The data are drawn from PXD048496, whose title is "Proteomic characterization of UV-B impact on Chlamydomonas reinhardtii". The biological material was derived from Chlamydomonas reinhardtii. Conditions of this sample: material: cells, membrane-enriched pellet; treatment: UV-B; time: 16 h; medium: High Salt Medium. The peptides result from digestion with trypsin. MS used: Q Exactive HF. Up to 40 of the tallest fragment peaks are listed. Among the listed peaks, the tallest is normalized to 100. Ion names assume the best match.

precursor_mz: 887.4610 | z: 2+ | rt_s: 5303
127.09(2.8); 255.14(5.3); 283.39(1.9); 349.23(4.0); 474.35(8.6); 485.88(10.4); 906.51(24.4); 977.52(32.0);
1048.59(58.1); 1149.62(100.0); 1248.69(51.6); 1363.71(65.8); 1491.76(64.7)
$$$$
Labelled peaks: 906.51 = y8+, 977.52 = y9+, 1048.59 = y10+, 1149.62 = y11+, 1248.69 = y12+, 1363.71 = y13+, 1491.76 = y15+, 127.09 = a2+
Candidate: GPGAGADVTAAGVFSDLLR, probability 0.90
PTMs: none
Formula: C77H124N22O26
Monoisotopic mass: 1772.9057 Da
Matched intensity: 93%
Backbone bonds with an ion: 7 of 18
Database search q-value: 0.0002
From protein: ACT domain-containing protein (CHLRE_18g749447v5, A0A2K3CNJ5)
Organism: Chlamydomonas reinhardtii
Neutral mass: 1772.907 Da